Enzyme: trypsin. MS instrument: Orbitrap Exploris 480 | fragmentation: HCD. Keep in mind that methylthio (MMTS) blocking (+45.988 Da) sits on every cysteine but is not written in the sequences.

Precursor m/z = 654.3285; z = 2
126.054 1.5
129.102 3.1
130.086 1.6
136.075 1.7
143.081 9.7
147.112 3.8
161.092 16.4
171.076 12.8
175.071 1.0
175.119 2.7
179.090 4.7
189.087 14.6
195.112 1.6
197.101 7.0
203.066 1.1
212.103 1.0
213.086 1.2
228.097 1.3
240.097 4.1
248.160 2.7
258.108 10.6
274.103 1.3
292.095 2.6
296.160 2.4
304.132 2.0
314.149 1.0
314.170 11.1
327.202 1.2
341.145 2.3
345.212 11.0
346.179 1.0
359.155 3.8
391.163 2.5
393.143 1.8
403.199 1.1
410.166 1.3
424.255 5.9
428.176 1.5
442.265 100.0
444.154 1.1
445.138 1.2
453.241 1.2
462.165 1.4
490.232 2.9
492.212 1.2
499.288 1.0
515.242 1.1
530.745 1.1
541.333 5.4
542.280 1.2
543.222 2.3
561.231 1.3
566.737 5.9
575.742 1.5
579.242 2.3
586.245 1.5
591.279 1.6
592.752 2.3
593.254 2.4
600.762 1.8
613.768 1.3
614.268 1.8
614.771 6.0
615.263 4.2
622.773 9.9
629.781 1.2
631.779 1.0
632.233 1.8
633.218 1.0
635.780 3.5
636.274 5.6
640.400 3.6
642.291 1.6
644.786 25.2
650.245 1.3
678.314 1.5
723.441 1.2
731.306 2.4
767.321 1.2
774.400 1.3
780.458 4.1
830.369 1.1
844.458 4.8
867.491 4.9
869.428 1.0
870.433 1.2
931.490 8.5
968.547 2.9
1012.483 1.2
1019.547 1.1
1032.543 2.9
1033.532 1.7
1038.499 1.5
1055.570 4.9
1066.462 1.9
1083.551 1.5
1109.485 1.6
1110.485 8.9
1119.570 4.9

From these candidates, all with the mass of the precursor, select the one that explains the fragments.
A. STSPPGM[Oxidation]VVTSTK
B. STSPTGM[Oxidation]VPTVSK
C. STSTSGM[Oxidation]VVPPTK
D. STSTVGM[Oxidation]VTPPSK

Answer: C (STSTSGM[Oxidation]VVPPTK). b and y ions that find a matching peak: 5 for A, 4 for B, 12 for C and 5 for D.

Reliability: very strong
Identified fragments: y1 (147.112) | y2 (248.160) | y3 (345.212) | y4 (442.265) | y5 (541.333) | y6 (640.400) | y8 (844.458) | y9 (931.490) | y10 (1032.543) | y11 (1119.570) | b2 (189.087) | b8 (767.321) | y1-H2O (129.102) | y1-NH3 (130.086) | y3-H2O (327.202) | y4-H2O (424.255) | y7-CH4SO (723.441) | y8-CH4SO (780.458) | y9-CH4SO (867.491) | y11-CH4SO (1055.570) | b2-H2O (171.076) | b3-H2O (258.108) | b4-H2O (359.155) | b7-H2O (650.245) | a2 (161.092) | internal PP (195.112) | internal SGM[Oxidation] (292.095) | internal PPT (296.160) | internal GM[Oxidation]V (304.132) | internal M[Oxidation]VV (346.179) | internal SGM[Oxidation]V (391.163) | internal TSGM[Oxidation] (393.143) | internal GM[Oxidation]VV (403.199)